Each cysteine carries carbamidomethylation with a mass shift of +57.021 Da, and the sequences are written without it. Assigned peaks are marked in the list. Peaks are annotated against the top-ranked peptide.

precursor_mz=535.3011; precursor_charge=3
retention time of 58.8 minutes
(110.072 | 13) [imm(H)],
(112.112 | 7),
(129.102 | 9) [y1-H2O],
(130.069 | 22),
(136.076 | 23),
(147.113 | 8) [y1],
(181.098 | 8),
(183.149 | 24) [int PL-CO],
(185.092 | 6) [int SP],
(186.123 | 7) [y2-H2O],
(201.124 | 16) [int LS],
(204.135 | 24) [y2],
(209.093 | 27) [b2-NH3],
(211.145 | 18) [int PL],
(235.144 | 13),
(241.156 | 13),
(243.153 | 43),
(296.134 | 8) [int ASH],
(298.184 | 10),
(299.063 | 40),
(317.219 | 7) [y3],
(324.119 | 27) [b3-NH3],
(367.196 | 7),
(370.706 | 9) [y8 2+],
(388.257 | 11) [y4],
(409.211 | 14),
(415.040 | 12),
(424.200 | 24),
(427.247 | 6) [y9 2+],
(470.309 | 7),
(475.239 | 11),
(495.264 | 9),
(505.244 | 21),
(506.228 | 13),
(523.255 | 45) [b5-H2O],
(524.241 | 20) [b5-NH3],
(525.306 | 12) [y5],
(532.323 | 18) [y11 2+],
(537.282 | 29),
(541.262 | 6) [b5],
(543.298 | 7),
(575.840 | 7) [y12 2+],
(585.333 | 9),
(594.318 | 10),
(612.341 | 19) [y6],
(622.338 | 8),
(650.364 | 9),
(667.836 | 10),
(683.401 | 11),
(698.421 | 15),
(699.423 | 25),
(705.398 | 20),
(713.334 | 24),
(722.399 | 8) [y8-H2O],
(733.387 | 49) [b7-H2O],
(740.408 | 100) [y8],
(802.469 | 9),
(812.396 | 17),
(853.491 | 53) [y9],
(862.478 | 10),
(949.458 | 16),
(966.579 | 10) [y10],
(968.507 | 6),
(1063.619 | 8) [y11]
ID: QPDLSPLIGASHALGK
Estimated probability: 99%
Formula: C71H118N20O22
Calculated mass: 1602.8730 Da
Precursor error: +5.3 ppm
Matched intensity: 52%
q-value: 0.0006
Precursor neutral mass: 1602.881 Da
Order taken from the database: Q1-L4, G9-A10

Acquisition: Metaproteomic profiling of the symbiont-bearing trophosome of a methane-seep tubeworm, integrated with symbiont genome and holobiont transcriptome data, to study host-symbiont interdependence. Trophosome tissue from three individuals served as replicates; there are no experimental treatment groups. Experimental condition: organism: Paraescarpia echinospica with endosymbiont; material: trophosome; setting: deep-sea cold seep. Digestion enzyme: trypsin. Mass spectrometer used: LTQ Orbitrap.